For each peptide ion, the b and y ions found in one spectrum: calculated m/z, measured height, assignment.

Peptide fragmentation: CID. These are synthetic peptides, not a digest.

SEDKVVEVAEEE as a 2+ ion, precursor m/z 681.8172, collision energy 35
217.082 1 b2
277.103 13 y2
406.146 7 y3
460.204 4 b4
477.183 49 y4
479.248 2 b9^2
516.266 2 y9^2
543.769 5 b10^2
559.272 11 b5
573.780 2 y10^2
576.251 23 y5
608.291 21 b11^2
638.301 6 y11^2
658.341 33 b6
705.294 27 y6
787.383 27 b7
804.362 7 y7
886.452 100 b8
903.431 2 y8
957.489 31 b9
1086.531 27 b10
1146.552 4 y10
1215.574 8 b11

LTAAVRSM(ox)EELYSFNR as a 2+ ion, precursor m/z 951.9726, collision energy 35
357.213 6 b4
436.230 17 y3
456.282 11 b5
488.250 6 b9^2
523.262 17 y4
529.251 6 y8^2
552.771 22 b10^2
602.769 17 y9^2
609.313 11 b11^2
612.383 28 b6
686.326 50 y5
699.415 17 b7
724.335 17 y11^2
734.361 11 b13^2
773.870 17 y12^2
799.410 100 y6
807.895 17 b14^2
809.388 17 y13^2
844.907 67 y14^2
846.450 39 b8
864.917 11 b15^2
895.431 67 y15^2
928.452 94 y7
975.493 44 b9
1057.495 17 y8
1104.535 44 b10
1204.530 17 y9
1217.620 33 b11
1291.562 28 y10
1380.683 33 b12
1467.715 11 b13
1614.783 11 b14
1728.826 22 b15

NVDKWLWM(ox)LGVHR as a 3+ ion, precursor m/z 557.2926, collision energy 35
175.119 2 y1
214.119 4 b2
291.180 2 y5^2
312.178 3 y2
329.146 2 b3
364.697 3 y6^2
411.246 4 y3
457.241 10 b4
468.268 20 y4
471.745 5 b7^2
514.279 8 y8^2
545.263 8 b8^2
581.352 13 y5
607.319 12 y9^2
630.316 1 b10^2
643.320 2 b5
671.366 9 y10^2
728.880 100 y11^2
748.379 4 b12^2
756.404 6 b6
778.414 4 y12^2
914.466 2 y7
942.483 3 b7

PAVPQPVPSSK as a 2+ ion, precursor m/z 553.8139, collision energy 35
169.097 13 b2
268.166 27 b3
418.230 10 y4
420.235 22 y8^2
469.769 11 y9^2
493.277 3 b5
614.351 9 y6
689.398 7 b7
839.462 100 y8
938.531 5 y9

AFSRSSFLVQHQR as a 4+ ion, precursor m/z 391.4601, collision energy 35
219.113 5 b2
309.843 2 y7^3
334.185 2 y5^2
440.236 2 y3
448.735 2 b8^2
448.909 100 y11^3
464.262 4 y7^2
498.269 21 b9^2
568.295 1 y4

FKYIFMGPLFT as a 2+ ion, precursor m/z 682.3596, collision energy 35
267.134 11 y2
276.171 20 b2
380.218 1 y3
415.717 15 b6^2
439.234 9 b3
444.228 2 b7^2
477.271 11 y4
492.754 2 b8^2
534.292 68 y5
549.296 8 b9^2
552.318 97 b4
608.825 66 y10^2
622.830 99 b10^2
665.333 50 y6
699.386 40 b5
812.401 100 y7
830.427 93 b6
887.448 15 b7
925.485 9 y8
984.501 2 b8
1088.548 45 y9
1097.585 40 b9
1244.654 14 b10

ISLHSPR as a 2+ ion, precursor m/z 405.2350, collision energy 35
175.119 3 y1
201.123 19 b2
248.635 43 y4^2
272.172 13 y2
305.177 80 y5^2
318.179 3 b6^2
348.693 100 y6^2
359.204 68 y3
451.266 24 b4
496.263 64 y4
538.298 9 b5
609.347 44 y5
696.379 20 y6

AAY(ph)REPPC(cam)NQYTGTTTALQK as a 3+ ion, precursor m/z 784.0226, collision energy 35
275.171 3 y2
280.674 2 y5^2
331.198 1 y6^2
336.131 2 b5^2
381.721 2 y7^2
384.657 1 b6^2
386.111 2 b3
388.255 6 y3
410.232 3 y8^2
433.184 5 b7^2
459.293 6 y4
460.756 3 y9^2
513.199 9 b8^2
542.212 13 b4
560.340 7 y5
570.221 9 b9^2
606.317 3 y11^2
634.250 40 b10^2
661.388 17 y6
663.338 7 y12^2
671.255 41 b5
715.782 54 b11^2
743.354 10 y13^2
762.436 33 y7
766.305 100 b12^2
768.308 33 b6
791.880 1 y14^2
794.816 5 b13^2
819.457 39 y8
840.406 52 y15^2
845.340 5 b14^2
865.360 6 b7
895.864 14 b15^2
904.928 12 y16^2
920.505 68 y9
946.388 13 b16^2
981.906 10 b17^2
982.978 6 y17^2
1025.391 13 b8
1038.448 16 b18^2
1083.568 36 y10
1102.478 12 b19^2
1104.493 9 y18^2
1139.434 8 b9
1211.627 3 y11
1267.493 4 b10
1325.670 4 y12
1430.556 2 b11